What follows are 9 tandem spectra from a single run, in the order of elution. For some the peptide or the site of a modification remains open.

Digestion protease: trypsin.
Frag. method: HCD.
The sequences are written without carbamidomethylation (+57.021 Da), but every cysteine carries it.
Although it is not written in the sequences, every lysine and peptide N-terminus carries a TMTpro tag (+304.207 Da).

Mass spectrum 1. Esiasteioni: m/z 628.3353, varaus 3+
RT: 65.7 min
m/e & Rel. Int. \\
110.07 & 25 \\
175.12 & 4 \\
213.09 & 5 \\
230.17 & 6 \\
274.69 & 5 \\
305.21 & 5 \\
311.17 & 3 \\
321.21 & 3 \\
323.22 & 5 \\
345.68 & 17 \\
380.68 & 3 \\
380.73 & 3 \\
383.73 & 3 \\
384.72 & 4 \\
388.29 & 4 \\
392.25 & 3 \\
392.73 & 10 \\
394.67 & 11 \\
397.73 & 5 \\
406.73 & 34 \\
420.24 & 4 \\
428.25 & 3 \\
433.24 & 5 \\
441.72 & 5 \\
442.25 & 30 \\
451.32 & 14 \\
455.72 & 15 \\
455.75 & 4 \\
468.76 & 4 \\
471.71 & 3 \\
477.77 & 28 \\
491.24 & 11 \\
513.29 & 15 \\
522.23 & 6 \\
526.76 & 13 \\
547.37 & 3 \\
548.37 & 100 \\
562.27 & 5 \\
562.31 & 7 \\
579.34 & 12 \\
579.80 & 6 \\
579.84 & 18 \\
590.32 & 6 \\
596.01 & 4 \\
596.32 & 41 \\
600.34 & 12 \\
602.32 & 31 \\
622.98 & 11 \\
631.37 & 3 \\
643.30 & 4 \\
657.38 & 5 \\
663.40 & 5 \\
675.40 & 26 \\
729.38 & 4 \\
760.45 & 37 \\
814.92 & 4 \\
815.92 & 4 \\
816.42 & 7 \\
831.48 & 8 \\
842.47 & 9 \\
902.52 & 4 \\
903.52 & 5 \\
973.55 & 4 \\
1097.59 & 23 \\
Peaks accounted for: 451.32 -> y1 | 548.37 -> y2 | 274.69 -> y2²⁺ | 663.40 -> y3 | 760.45 -> y4 | 380.73 -> y4²⁺ | 831.48 -> y5 | 902.52 -> y6 | 973.55 -> y7 | 392.25 -> b1 | 455.72 -> b5²⁺ | 491.24 -> b6²⁺ | 526.76 -> b7²⁺ | 562.27 -> b8²⁺ | 562.31 -> b3-H3PO4 | 675.40 -> b4-H3PO4 | 406.73 -> b5-H3PO4²⁺ | 442.25 -> b6-H3PO4²⁺ | 477.77 -> b7-H3PO4²⁺ | 513.29 -> b8-H3PO4²⁺ | 213.09 -> internal PD | 110.07 -> H immonium | 305.21 -> tag ion
Assignment: STS[Phospho]LHAAAPDPK [moderate]; alternatively ST[Phospho]SLHAAAPDPK [very low]; alternatively S[Phospho]TSLHAAAPDPK [very low]
The doubt is over which residue is modified.
Observed mass: 1881.984 Da

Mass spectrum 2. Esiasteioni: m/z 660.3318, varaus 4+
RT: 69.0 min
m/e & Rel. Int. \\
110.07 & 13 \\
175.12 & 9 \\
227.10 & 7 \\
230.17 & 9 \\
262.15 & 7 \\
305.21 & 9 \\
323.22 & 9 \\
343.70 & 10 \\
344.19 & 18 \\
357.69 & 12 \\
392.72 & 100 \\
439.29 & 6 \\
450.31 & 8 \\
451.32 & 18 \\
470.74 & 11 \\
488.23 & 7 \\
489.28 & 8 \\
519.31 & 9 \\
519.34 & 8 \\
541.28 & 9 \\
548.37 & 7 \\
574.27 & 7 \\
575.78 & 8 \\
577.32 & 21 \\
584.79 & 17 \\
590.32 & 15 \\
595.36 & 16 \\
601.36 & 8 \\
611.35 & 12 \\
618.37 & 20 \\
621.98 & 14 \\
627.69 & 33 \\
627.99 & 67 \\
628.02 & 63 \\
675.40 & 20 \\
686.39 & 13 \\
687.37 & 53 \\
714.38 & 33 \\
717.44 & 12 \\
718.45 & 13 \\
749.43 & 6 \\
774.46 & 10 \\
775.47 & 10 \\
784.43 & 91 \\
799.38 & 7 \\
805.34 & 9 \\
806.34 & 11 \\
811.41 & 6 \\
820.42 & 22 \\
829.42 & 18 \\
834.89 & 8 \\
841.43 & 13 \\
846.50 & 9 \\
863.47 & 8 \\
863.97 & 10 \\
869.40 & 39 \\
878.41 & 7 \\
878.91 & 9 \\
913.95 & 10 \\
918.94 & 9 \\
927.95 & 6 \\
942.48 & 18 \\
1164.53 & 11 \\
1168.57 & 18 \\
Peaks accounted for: 175.12 -> y1 | 489.28 -> y5 | 590.32 -> y6 | 687.37 -> y7 | 344.19 -> y7²⁺ | 784.43 -> y8 | 392.72 -> y8²⁺ | 841.43 -> y17²⁺ | 519.34 -> b2 | 799.38 -> b12²⁺ | 834.89 -> b13²⁺ | 878.41 -> b14²⁺ | 927.95 -> b15²⁺ | 675.40 -> b4-H3PO4 | 829.42 -> b14-H3PO4²⁺ | 869.40 -> b14-H2O²⁺ | 918.94 -> b15-H2O²⁺ | 305.21 -> tag ion | 878.91 -> b14²⁺+i
Assignment: TLSS[Phospho]PSNRPSGEASVPPTSAVGR [low]; alternatively TLS[Phospho]SPSNRPSGEASVPPTSAVGR [very low]; alternatively TLSSPS[Phospho]NRPSGEASVPPTSAVGR [very low]
The doubt is over which residue is modified.
Observed mass: 2637.298 Da

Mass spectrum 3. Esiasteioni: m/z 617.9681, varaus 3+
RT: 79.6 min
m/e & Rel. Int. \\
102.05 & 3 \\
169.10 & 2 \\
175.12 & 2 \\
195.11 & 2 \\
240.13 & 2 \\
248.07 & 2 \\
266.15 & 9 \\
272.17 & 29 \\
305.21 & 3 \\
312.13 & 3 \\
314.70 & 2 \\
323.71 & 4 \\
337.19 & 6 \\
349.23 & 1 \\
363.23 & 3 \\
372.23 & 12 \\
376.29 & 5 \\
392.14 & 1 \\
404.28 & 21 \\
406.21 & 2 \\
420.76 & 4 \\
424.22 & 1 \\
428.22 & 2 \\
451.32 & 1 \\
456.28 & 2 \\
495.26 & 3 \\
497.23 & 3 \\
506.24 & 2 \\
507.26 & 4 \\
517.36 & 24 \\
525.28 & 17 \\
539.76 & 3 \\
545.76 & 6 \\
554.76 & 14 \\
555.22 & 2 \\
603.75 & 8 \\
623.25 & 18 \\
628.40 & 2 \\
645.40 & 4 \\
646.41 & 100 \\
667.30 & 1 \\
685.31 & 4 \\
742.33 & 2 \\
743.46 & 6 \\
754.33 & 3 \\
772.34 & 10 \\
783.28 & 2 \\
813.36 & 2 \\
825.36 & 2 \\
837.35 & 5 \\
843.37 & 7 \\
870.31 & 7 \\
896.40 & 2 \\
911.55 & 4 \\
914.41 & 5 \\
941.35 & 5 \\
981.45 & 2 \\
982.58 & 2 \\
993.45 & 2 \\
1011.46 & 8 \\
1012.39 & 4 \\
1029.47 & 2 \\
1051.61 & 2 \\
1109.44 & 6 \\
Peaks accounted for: 175.12 -> y1 | 272.17 -> y2 | 623.25 -> y5 | 312.13 -> y5²⁺ | 783.28 -> y6 | 392.14 -> y6²⁺ | 870.31 -> y7 | 941.35 -> y8 | 1012.39 -> y9 | 1109.44 -> y10 | 555.22 -> y10²⁺ | 603.75 -> y11²⁺ | 404.28 -> b1 | 517.36 -> b2 | 646.41 -> b3 | 743.46 -> b4 | 911.55 -> b6 | 982.58 -> b7 | 428.22 -> y4-H3PO4 | 525.28 -> y5-H3PO4 | 685.31 -> y6-H3PO4 | 772.34 -> y7-H3PO4 | 843.37 -> y8-H3PO4 | 914.41 -> y9-H3PO4 | 1011.46 -> y10-H3PO4 | 506.24 -> y10-H3PO4²⁺ | 554.76 -> y11-H3PO4²⁺ | 628.40 -> b3-H2O | 1051.61 -> b8-H2O | 376.29 -> a1 | 169.10 -> internal PA | 195.11 -> internal PP | 240.13 -> internal PAA | 248.07 -> internal SC | 266.15 -> internal PPA | 337.19 -> internal PPAA | 424.22 -> internal PPAAS | 102.05 -> E immonium | 305.21 -> tag ion
Assignment: VIEPPAASCPSS[Phospho]PR [high]; alternatively VIEPPAASCPS[Phospho]SPR [very low]
The doubt is over which residue is modified.
Intensity explained: 82%
Observed mass: 1850.882 Da
Residues whose order the peaks leave open: P10-S12

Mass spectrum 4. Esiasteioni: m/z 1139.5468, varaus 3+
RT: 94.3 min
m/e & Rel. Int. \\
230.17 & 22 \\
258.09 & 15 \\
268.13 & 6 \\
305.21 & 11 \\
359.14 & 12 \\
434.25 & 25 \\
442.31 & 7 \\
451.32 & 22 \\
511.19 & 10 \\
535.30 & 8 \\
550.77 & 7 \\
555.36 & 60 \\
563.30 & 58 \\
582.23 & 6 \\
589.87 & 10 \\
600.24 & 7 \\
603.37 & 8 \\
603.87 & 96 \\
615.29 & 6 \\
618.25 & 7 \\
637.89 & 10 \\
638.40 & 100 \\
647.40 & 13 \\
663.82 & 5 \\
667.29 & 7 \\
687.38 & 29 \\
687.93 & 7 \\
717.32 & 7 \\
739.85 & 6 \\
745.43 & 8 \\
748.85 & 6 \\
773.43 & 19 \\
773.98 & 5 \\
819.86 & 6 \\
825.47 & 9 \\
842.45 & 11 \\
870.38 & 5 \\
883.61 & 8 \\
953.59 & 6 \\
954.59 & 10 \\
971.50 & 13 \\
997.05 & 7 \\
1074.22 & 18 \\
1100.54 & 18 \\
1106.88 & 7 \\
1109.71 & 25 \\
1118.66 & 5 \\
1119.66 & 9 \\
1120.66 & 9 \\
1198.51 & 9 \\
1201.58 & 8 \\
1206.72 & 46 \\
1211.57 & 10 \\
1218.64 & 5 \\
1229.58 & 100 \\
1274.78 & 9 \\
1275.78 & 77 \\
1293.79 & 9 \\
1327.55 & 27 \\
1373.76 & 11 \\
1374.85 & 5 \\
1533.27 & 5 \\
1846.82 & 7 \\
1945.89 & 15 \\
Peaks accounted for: 451.32 -> y1 | 883.61 -> y2 | 442.31 -> y2²⁺ | 1109.71 -> y4 | 555.36 -> y4²⁺ | 1373.76 -> y6 | 687.38 -> y6²⁺ | 434.25 -> b1 | 563.30 -> b2 | 773.43 -> b4 | 1198.51 -> b7 | 1327.55 -> b8 | 589.87 -> y5-H3PO4²⁺ | 1275.78 -> y6-H3PO4 | 638.40 -> y6-H3PO4²⁺ | 1374.85 -> y7-H3PO4 | 687.93 -> y7-H3PO4²⁺ | 773.98 -> y9-H3PO4²⁺ | 842.45 -> b5-H3PO4 | 971.50 -> b6-H3PO4 | 1100.54 -> b7-H3PO4 | 1229.58 -> b8-H3PO4 | 1846.82 -> b14-H3PO4 | 1945.89 -> b15-H3PO4 | 535.30 -> a2 | 745.43 -> a4 | 1106.88 -> precursor-H3PO4³⁺ | 258.09 -> internal PC | 359.14 -> internal PCT | 618.25 -> internal PCTSTA | 305.21 -> tag ion
Assignment: EEPLS[Phospho]EEEPCTSTAVPS[Phospho]PEKK [very high]
Intensity explained: 65%
Observed mass: 3415.619 Da
Residues whose order the peaks leave open: P3-L4, S5-E7, P9-V15, P16-S17, P18-E19

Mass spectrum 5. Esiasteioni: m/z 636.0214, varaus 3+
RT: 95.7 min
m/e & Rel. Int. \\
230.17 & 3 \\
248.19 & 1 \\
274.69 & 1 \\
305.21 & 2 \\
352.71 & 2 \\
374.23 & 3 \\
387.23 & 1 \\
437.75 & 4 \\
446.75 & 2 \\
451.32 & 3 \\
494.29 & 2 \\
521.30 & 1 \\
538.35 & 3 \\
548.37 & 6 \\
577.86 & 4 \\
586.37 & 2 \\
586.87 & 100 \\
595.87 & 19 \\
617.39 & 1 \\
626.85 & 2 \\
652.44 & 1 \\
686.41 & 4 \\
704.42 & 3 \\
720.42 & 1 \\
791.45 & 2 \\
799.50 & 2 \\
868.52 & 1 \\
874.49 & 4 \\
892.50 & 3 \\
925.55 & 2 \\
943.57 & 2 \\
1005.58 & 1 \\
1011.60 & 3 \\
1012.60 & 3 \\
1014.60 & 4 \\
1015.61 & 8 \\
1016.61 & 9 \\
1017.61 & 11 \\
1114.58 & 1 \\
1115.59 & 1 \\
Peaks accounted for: 451.32 -> y1 | 548.37 -> y2 | 274.69 -> y2²⁺ | 1115.59 -> y7 | 720.42 -> b5 | 791.45 -> b6 | 892.50 -> b7 | 1005.58 -> b8 | 617.39 -> y3-H3PO4 | 704.42 -> y4-H3PO4 | 352.71 -> y4-H3PO4²⁺ | 1017.61 -> y7-H3PO4 | 874.49 -> b7-H2O | 305.21 -> tag ion
Assignment: ALSGSATLVSS[Phospho]PK [moderate]; alternatively ALSGSATLVS[Phospho]SPK [very low]
The doubt is over which residue is modified.
Observed mass: 1905.042 Da

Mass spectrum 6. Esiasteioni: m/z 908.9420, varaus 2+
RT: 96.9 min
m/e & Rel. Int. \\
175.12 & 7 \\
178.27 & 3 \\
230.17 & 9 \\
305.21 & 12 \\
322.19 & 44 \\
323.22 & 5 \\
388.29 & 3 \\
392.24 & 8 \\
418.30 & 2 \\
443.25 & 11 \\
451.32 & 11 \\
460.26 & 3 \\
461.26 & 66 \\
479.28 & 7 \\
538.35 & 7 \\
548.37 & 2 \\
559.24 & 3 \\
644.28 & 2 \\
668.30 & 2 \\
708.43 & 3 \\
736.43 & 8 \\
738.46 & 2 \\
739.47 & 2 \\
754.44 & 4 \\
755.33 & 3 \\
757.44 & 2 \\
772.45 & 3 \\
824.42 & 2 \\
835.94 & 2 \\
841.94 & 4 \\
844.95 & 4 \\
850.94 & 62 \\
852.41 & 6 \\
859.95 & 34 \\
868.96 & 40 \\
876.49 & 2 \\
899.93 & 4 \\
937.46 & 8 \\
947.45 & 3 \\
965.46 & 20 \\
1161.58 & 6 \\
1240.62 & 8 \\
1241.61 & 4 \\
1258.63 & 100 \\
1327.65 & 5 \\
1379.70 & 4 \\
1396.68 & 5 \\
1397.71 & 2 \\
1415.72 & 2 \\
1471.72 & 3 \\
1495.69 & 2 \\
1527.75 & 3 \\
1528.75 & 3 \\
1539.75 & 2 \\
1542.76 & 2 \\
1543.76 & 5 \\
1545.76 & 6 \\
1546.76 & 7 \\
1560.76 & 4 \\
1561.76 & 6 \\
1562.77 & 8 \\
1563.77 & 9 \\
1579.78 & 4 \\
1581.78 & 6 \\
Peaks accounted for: 175.12 -> y1 | 322.19 -> y2 | 668.30 -> y6 | 755.33 -> y7 | 965.46 -> y9 | 1161.58 -> y11 | 1258.63 -> y12 | 392.24 -> b1 | 559.24 -> b2 | 852.41 -> b5 | 1495.69 -> b12 | 947.45 -> y9-H2O | 1240.62 -> y12-H2O | 1241.61 -> y12-NH3 | 1327.65 -> y13-H3PO4 | 461.26 -> b2-H3PO4 | 754.44 -> b5-H3PO4 | 1397.71 -> b12-H3PO4 | 824.42 -> a5 | 859.95 -> precursor-H3PO4²⁺ | 899.93 -> precursor-H2O²⁺ | 305.21 -> tag ion
Assignment: SS[Phospho]PPVPLSGSSDFR [very high]
Intensity explained: 55%
Observed mass: 1815.869 Da
Residues whose order the peaks leave open: P4-V5, P6-L7, G9-D12

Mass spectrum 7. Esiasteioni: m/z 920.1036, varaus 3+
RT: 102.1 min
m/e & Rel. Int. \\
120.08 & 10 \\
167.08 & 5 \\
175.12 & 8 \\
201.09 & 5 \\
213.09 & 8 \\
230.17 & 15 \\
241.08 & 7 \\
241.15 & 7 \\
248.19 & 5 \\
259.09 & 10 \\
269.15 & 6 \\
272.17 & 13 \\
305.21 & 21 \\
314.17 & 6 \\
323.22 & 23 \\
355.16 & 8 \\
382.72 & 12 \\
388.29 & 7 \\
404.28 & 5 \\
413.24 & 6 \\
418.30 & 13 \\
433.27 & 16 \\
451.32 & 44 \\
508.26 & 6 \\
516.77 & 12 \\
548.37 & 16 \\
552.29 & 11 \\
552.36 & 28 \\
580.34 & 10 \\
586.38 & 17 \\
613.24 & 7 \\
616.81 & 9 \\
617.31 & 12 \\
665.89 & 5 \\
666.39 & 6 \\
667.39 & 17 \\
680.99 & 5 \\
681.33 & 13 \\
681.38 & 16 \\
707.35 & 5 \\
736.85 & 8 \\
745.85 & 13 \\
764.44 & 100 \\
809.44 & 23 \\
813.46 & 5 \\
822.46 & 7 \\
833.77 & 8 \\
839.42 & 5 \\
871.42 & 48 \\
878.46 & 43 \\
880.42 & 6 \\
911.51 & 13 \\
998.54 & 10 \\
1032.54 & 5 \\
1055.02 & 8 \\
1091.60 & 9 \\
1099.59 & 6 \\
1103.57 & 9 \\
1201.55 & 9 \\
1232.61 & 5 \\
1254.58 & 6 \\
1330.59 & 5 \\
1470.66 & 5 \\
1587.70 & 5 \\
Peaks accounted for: 451.32 -> y1 | 552.36 -> y2 | 667.39 -> y3 | 764.44 -> y4 | 382.72 -> y4²⁺ | 911.51 -> y5 | 998.54 -> y6 | 1099.59 -> y7 | 433.27 -> b1 | 580.34 -> b2 | 681.38 -> b3 | 809.44 -> b4 | 1201.55 -> b8 | 1330.59 -> b9 | 878.46 -> b5-H3PO4 | 1032.54 -> b7-H3PO4 | 1103.57 -> b8-H3PO4 | 1232.61 -> b9-H3PO4 | 201.09 -> internal AE | 213.09 -> internal PD | 241.08 -> internal EE-H2O | 259.09 -> internal EE | 355.16 -> internal PGAE | 613.24 -> internal PGAEEE | 120.08 -> F immonium | 305.21 -> tag ion
Assignment: QFTQS[Phospho]PGAEEEATSFPDTK [very high]
Intensity explained: 55%
Observed mass: 2757.289 Da
Residues whose order the peaks leave open: S5-A8, E10-A12

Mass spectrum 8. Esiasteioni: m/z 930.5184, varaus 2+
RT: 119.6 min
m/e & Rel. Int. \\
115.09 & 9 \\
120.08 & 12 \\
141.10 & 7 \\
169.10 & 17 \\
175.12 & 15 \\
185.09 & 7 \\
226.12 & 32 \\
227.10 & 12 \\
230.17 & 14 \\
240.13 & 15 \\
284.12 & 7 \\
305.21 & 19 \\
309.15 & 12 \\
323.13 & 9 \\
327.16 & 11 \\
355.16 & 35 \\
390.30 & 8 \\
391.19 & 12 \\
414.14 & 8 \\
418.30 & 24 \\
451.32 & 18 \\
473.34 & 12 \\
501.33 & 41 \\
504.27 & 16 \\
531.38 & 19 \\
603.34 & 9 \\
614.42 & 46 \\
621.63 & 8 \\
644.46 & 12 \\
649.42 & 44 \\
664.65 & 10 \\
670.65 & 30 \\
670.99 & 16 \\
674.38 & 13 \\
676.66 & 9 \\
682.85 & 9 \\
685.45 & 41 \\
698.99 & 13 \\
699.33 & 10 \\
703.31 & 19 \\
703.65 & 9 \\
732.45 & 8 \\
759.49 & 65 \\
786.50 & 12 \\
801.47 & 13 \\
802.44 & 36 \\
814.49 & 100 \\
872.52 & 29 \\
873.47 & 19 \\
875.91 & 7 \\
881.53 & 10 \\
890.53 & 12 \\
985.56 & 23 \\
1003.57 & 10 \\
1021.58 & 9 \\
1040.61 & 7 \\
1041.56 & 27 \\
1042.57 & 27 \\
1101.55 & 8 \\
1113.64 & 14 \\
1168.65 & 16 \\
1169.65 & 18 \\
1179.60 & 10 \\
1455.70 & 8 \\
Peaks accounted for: 451.32 -> y1 | 649.42 -> y3 | 1101.55 -> y7 | 418.30 -> b1 | 531.38 -> b2 | 644.46 -> b3 | 759.49 -> b4 | 732.45 -> y4-H3PO4 | 1003.57 -> y7-H3PO4 | 1113.64 -> b8-H3PO4 | 390.30 -> a1 | 881.53 -> precursor-H3PO4²⁺ | 305.21 -> tag ion
Assignment: LLLDPSST[Phospho]PTK [moderate]; alternatively LLLDPSS[Phospho]TPTK [very low]; alternatively LLLDPS[Phospho]STPTK [very low]
The doubt is over which residue is modified.
Observed mass: 1859.022 Da

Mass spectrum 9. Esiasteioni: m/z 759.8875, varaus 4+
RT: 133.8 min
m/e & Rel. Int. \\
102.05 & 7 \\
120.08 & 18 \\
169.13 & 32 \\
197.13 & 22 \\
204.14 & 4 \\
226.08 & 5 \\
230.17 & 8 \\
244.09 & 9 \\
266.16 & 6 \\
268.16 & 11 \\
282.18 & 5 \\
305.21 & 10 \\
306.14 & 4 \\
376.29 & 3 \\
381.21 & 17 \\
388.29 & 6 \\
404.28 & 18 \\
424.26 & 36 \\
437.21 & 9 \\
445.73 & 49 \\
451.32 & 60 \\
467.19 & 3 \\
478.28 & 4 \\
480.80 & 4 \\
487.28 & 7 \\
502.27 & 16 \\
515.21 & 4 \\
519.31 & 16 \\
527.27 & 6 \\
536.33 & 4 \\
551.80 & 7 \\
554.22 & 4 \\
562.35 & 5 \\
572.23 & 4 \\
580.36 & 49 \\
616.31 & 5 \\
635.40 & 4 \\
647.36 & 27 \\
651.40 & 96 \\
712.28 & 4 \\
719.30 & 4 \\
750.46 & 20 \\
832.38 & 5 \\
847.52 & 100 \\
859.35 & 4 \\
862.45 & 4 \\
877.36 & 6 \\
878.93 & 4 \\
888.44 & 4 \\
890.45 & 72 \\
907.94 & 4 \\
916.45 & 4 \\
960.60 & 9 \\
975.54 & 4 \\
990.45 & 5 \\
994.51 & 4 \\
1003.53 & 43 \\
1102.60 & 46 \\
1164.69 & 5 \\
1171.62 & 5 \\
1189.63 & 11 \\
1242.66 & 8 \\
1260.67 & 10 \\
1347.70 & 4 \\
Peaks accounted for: 451.32 -> y1 | 580.36 -> y2 | 651.40 -> y3 | 862.45 -> b10²⁺ | 562.35 -> y2-H2O | 102.05 -> E immonium | 305.21 -> tag ion
Assignment: ALDDDNDEKVSGSSDDLAEK selected as M+1 [low]; alternatively ALDDDN[Deamidated]DEKVSGSSDDLAEK [very low]
A deamidated peptide is hard to tell from a heavier isotope of the unmodified one.
Observed mass: 3035.521 Da (M+1 peak)